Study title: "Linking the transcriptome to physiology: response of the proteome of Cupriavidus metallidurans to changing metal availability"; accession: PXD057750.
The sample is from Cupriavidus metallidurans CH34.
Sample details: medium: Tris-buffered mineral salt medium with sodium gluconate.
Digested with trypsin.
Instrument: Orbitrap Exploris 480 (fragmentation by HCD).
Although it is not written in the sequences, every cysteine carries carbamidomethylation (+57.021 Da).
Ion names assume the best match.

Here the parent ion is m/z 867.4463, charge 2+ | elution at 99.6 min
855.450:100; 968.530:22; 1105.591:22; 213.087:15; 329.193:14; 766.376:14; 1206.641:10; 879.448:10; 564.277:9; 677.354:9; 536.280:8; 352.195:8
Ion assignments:
y8	855.450
y9	968.530
y10	1105.591
int. PD	213.087
y3	329.193
y11	1206.641
int. PDITH	564.277
int. ITH	352.195
Sequences that fit: {"AMPDITHIPMGQIPGR": "90%"}
PTMs: none; Molecular formula: C75H124N22O21S2; Theoretical neutral mass: 1732.8753 Da; Precursor error: +1.6 ppm; Backbone bonds with an ion: 5 of 15; Observed mass: 1732.878 Da; Cleavage: one end was not made by the enzyme; Stretches of unproven order: A1-I5, P9-I13, P14-R16